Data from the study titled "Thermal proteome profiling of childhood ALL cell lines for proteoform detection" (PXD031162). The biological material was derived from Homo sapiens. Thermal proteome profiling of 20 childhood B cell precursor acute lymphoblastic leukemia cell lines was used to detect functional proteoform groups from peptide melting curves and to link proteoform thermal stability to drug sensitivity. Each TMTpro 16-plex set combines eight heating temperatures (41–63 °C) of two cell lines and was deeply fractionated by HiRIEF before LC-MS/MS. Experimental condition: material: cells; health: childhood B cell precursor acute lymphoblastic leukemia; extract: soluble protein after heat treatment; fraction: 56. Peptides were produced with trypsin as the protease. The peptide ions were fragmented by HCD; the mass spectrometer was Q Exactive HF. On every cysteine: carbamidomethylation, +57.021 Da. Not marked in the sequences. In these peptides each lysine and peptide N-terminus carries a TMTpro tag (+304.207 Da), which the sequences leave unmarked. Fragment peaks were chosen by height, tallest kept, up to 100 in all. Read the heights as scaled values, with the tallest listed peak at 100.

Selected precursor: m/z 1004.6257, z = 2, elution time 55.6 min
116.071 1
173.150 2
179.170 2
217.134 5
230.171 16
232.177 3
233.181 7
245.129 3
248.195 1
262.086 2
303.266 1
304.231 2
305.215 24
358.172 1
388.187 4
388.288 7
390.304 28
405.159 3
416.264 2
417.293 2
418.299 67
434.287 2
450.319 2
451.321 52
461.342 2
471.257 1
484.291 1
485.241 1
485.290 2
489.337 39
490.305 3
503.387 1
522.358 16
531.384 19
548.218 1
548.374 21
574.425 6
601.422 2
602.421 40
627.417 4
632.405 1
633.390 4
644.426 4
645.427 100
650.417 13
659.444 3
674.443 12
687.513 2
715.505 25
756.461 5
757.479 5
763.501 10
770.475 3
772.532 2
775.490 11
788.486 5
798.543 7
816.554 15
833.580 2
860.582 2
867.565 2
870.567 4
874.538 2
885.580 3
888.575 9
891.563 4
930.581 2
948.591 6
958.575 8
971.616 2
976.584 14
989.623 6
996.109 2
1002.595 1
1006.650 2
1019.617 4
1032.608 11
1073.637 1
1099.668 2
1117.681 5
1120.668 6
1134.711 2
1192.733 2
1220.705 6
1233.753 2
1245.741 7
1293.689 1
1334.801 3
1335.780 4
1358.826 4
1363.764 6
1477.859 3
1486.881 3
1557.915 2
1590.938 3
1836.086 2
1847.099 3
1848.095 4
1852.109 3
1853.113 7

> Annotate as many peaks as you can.
305.215,tag ion
358.172,TQQ internal
390.304,a1+
418.299,b1+
451.321,y1+
471.257,LTQQ internal
503.387,a2+
522.358,y2+
531.384,b2+
632.405,y3-H2O+
633.390,y3-NH3+
650.417,y3+
674.443,b3+
757.479,b4-H2O+
763.501,y4+
775.490,b4+
860.582,a5+
870.567,b5-H2O+
874.538,y5-NH3+
888.575,b5+
891.563,y5+
971.616,b6-H2O+
989.623,b6+
996.109,parent-NH3++
1002.595,y6-NH3+
1019.617,y6+
1099.668,b7-H2O+
1117.681,b7+
1120.668,y7+
1233.753,y8+
1245.741,b8+
1334.801,y9+
1358.826,b9+
1477.859,y10+
1486.881,b10+
1557.915,b11+
1590.938,y11+

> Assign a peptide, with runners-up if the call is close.
IIE[Methyl]TLTQQLQAK - 90%